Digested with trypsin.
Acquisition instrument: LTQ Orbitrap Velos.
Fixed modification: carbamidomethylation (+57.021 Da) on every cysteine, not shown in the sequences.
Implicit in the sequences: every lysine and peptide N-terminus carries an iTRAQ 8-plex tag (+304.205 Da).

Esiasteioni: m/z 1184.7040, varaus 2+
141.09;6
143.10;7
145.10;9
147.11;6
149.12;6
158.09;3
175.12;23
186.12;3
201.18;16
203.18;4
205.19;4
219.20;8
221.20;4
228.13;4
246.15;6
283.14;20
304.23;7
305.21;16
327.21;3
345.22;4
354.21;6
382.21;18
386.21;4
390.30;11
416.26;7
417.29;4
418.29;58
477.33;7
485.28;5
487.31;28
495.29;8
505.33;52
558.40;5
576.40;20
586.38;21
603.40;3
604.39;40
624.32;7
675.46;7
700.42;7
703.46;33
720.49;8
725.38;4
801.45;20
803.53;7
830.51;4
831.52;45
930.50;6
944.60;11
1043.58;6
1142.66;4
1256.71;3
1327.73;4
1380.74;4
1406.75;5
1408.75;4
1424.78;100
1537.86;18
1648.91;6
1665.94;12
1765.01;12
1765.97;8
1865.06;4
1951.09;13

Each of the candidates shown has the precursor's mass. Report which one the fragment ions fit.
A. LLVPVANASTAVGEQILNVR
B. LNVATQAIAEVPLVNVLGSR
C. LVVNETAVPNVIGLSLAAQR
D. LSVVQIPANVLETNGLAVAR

Option: D; peptide: LSVVQIPANVLETNGLAVAR. Tally of matched b and y ions: 3 for A, 3 for B, 3 for C and 21 for D.

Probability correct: 0.99
What each peak is: 175.12 y1; 246.15 y2; 345.22 y3; 416.26 y4; 700.42 y7; 801.45 y8; 930.50 y9; 1043.58 y10; 1142.66 y11; 1256.71 y12; 1327.73 y13; 1424.78 y14; 1537.86 y15; 1665.94 y16; 1951.09 y19; 418.29 b1; 505.33 b2; 604.39 b3; 703.46 b4; 831.52 b5; 944.60 b6; 158.09 y1-17; 1406.75 y14-18; 1648.91 y16-17; 487.31 b2-18; 586.38 b3-18; 390.30 a1; 477.33 a2; 576.40 a3; 675.46 a4; 803.53 a5; 228.13 internal VQ; 283.14 internal PAN; 382.21 internal PANV; 495.29 internal PANVL; 305.21 cleaved tag